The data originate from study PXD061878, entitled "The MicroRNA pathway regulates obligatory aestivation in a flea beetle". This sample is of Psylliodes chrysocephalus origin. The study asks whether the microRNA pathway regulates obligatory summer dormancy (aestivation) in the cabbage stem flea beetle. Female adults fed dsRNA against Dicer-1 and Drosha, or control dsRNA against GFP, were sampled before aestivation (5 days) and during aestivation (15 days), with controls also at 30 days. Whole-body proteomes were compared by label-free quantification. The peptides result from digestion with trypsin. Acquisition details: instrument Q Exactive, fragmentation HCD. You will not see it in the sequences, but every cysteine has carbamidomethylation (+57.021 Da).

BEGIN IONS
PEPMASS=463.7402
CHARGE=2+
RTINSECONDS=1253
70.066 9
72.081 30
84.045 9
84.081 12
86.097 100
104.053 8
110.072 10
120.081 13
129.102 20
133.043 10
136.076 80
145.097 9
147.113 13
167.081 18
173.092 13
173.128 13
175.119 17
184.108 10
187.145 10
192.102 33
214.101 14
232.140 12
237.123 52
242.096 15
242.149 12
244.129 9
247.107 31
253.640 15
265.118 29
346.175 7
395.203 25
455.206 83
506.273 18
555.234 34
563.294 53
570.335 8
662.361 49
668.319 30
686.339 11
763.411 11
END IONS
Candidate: YTVGPAYR [0.99]
Mods: none
Elemental formula: C43H63N11O12
Calculated monoisotopic mass: 925.4658 Da
Precursor error: +0.1 ppm
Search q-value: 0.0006
Source protein: SMB domain-containing protein (PSYICH_LOCUS1891, A0A9P0CIX3)
Organism: Psylliodes chrysocephalus
Neutral mass: 925.466 Da
Residues the ladder does not order: P5-Y7
Peak annotations: {"70.066": "immonium P", "72.081": "immonium V", "136.076": "immonium Y", "175.119": "y1", "237.123": "a2", "247.107": "b2-H2O", "253.640": "y4²⁺", "265.118": "b2", "346.175": "b3-H2O", "506.273": "y4", "563.294": "y5", "662.361": "y6", "763.411": "y7"}